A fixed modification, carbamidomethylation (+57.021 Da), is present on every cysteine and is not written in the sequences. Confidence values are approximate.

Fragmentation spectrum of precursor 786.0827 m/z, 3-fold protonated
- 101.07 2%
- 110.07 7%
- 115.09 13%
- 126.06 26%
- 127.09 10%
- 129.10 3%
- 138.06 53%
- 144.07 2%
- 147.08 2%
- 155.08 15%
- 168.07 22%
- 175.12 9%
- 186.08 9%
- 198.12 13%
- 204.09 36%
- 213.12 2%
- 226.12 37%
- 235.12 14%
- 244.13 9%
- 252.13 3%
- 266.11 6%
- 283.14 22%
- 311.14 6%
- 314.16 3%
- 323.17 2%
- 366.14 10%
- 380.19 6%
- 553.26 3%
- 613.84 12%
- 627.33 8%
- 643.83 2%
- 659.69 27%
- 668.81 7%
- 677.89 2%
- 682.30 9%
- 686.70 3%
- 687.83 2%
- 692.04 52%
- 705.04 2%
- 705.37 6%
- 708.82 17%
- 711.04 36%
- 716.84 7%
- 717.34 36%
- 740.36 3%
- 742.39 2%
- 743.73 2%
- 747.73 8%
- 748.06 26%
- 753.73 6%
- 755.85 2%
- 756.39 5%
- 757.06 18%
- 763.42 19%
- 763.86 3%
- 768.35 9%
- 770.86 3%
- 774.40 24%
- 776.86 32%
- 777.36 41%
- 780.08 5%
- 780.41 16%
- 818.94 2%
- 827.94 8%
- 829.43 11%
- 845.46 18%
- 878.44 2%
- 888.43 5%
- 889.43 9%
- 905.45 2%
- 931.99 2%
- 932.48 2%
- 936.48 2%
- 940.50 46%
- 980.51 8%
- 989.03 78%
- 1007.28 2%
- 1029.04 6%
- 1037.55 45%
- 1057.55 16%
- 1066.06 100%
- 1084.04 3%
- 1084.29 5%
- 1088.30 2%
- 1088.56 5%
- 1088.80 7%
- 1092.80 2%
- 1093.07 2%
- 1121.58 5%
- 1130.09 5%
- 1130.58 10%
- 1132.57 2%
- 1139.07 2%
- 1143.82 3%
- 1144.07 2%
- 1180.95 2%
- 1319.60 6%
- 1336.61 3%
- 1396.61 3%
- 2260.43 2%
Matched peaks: 147.08 y1+; 244.13 y2+; 845.46 y8+; 613.84 y11++; 677.89 y12++; 763.42 y14++; 827.94 y15++; 940.50 y17++; 989.03 y18++; 1037.55 y19++; 692.04 y19+++; 1066.06 y20++; 711.04 y20+++; 1130.09 y21++; 753.73 y21+++; 226.12 b2+; 283.14 b3+; 380.19 b4+; 756.39 b14++; 818.94 y15-H2O++; 931.99 y17-NH3++; 980.51 y18-NH3++; 1029.04 y19-NH3++; 1057.55 y20-NH3++; 1121.58 y21-NH3++; 266.11 b3-NH3+; 198.12 a2+; 780.08 parent-H2O+++; 780.41 parent-NH3+++; 127.09 internal GP-CO; 155.08 internal GP; 252.13 internal GPP; 323.17 internal PPQ; 101.07 imm. Q; 1130.58 y21++ isotope
First choice: PQGPPPQEGNKPQRPPPPGRPQ
Assignment confidence: 99%
Modifications: none
Explained intensity: 51%
Source protein: Basic salivary proline-rich protein 3 (PRB3, Q04118)
Position in protein: 288-309
Observed mass: 2355.226 Da
Stretches of unproven order: P6-Q7, G9-N10, P12-R14, P15-R20

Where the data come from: Derived from Homo sapiens. Experimental condition: material: stimulated saliva; extract: LysC and trypsin digest; method: nano-LC C18 reversed phase, Q Exactive HF, top12 DDA HCD. Fragmentation by HCD.